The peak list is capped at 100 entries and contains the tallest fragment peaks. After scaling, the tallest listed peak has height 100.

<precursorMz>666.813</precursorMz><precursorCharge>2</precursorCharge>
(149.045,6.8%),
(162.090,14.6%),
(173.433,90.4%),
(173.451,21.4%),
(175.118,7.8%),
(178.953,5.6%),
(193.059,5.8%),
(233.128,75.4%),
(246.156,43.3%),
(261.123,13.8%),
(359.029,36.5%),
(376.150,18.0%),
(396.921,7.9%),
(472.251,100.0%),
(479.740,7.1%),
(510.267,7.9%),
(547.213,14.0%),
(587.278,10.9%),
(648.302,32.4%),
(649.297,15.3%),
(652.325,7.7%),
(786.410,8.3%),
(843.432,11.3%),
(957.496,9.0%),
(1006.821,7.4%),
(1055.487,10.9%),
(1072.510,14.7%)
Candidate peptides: {"[Delta:H(2)C(2)]-AYDNGAKDPEAR": 0.85, "something unlisted": 0.15}
Theoretical neutral mass: 1331.6106 Da; Share of listed intensity explained: 53%; Cleavages seen: 8 of 11; Protein match: Aldehyde-alcohol dehydrogenase (adhE1, Q184F6); Observed mass: 1331.611 Da
Peaks accounted for: y(4) at 472.251, a(2) at 233.128, y(2) at 246.156, b(3) at 376.150, y(10) at 1072.510, b(5) at 547.213, b(2) at 261.123, y(8) at 843.432, y(5) at 587.278, y(7) at 786.410, y(1) at 175.118

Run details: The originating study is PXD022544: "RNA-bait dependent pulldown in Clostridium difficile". Species of origin: Clostridioides difficile 630. Sample conditions: strain: 630; material: cell lysate; extract: RNA-bait pull-down eluate (streptavidin beads). Digestion of the proteins employed trypsin. The spectra come from Orbitrap Fusion, and fragmentation was by HCD.